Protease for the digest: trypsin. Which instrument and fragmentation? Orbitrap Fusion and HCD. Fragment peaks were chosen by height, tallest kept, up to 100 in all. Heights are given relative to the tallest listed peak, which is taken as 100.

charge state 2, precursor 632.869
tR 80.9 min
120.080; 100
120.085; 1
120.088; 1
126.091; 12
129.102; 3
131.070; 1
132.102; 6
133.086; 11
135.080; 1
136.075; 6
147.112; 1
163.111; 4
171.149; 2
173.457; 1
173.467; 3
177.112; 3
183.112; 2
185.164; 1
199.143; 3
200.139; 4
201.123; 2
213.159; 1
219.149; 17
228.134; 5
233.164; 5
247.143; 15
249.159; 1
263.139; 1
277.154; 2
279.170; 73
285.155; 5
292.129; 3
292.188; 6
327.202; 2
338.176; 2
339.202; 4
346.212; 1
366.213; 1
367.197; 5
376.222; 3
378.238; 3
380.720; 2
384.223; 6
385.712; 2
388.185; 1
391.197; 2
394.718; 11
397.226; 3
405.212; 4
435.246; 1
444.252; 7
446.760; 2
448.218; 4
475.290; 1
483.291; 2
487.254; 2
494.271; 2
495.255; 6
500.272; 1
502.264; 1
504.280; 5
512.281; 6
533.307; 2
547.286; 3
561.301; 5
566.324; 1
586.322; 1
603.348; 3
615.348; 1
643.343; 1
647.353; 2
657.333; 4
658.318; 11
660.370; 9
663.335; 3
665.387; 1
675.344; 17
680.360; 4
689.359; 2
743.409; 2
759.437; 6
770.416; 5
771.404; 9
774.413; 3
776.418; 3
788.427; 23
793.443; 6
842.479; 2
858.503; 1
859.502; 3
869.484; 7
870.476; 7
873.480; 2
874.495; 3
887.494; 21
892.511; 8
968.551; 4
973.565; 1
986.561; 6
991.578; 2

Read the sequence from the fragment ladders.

At charge 2+, a precursor m/z of 632.869 gives a neutral mass of 1263.723 Da.

y series, read from the C-terminus, starting from water plus a proton (19.018):
y1 132.102: +113.084 = L/I
y2 279.170: +147.068 = F
y3 378.238: +99.068 = V
Beyond the last y ion, up to the whole peptide (MH+): 886.49 = a gap, left open

Stepping through the b ions from the N-terminus, beginning from a proton (1.007):
b2 228.134: +227.127 = maybe A + R, or L/I + N, or Q + V; order not shown
b3 285.155: +57.021 = G
b4 384.223: +99.068 = V
b5 512.281: +128.058 = Q
b6 675.344: +163.063 = Y
b7 788.427: +113.083 = L/I
b8 887.494: +99.067 = V
b9 986.561: +99.067 = V
What is left from the last b ion to MH+ less water: 260.16 = maybe F + L/I; order not shown

Sequence with mass gaps: [227.127 Da]GVQYLVVFL. Mass does not tell L from I, so L stands for either.

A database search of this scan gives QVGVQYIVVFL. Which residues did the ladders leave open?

The gap of 227.127 is QV, calculated 227.127.
Its calculated mass is 1263.723 Da, and the precursor gives 1263.723.

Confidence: high, 99%
Interpreted peaks: imm F (120.080), y1 (132.102), imm Y (136.075), internal-VV-CO (171.149), internal-IV-CO (185.164), internal-VV (199.143), a2 (200.139), internal-IV (213.159), internal-VF-CO (219.149), b2 (228.134), internal-VF (247.143), internal-YI-CO (249.159), internal-YI (277.154), y2 (279.170), b3 (285.155), internal-QY (292.129), internal-VVF (346.212), b4-H2O (366.213), b4-NH3 (367.197), internal-YIV (376.222), y3 (378.238), b4 (384.223), internal-VQY (391.197), internal-QYI (405.212), internal-GVQY (448.218), internal-YIVV (475.290), b5-H2O (494.271), b5-NH3 (495.255), internal-VQYI (504.280), b5 (512.281), a6 (647.353), b6-H2O (657.333), b6-NH3 (658.318), b6 (675.344), b7-H2O (770.416), b7-NH3 (771.404), b7 (788.427), a8 (859.502), b8-H2O (869.484), b8-NH3 (870.476), b8 (887.494), b9-H2O (968.551), b9 (986.561)